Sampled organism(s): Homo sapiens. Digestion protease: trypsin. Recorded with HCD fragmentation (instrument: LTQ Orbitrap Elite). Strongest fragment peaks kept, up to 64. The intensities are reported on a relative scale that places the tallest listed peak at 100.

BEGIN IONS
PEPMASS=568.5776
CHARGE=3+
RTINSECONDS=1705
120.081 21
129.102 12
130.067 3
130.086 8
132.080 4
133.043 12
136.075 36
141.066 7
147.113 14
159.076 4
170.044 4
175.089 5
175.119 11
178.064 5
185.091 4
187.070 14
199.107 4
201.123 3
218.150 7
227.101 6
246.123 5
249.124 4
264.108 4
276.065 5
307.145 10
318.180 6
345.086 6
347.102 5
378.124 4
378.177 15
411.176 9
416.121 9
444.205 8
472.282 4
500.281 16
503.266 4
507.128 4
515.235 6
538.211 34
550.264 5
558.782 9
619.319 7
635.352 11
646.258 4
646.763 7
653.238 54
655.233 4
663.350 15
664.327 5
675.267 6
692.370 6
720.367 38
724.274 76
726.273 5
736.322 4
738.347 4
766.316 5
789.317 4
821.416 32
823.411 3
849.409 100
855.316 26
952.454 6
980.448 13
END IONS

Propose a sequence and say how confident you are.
{"LRETYGEMADC[Carbamidomethyl]C[Carbamidomethyl]AK": 0.99}

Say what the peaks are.
y1-H2O+ = 129.102 | y1-NH3+ = 130.086 | Imm-C(cam) = 133.043 | Imm-Y = 136.075 | y1+ = 147.113 | internal GE-CO = 159.076 | internal GE = 187.070 | y2-NH3+ = 201.123 | y2+ = 218.150 | internal DC[Carbamidomethyl] = 276.065 | internal ADC[Carbamidomethyl] = 347.102 | y3+ = 378.177 | b4+ = 500.281 | y4+ = 538.211 | internal RETY = 550.264 | a5+ = 635.352 | y5+ = 653.238 | b5+ = 663.350 | a6+ = 692.370 | b6+ = 720.367 | y6+ = 724.274 | a7+ = 821.416 | b7+ = 849.409 | y7+ = 855.316 | a8+ = 952.454 | b8+ = 980.448

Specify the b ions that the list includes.
b4, b5, b6, b7 and b8.

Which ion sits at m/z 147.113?
m/z 147.113 = y1+; the last residue (K), charge 1+.

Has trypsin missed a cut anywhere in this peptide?
Count: 1. Location: after R2.

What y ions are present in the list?
y1, y2, y3, y4, y5, y6 and y7.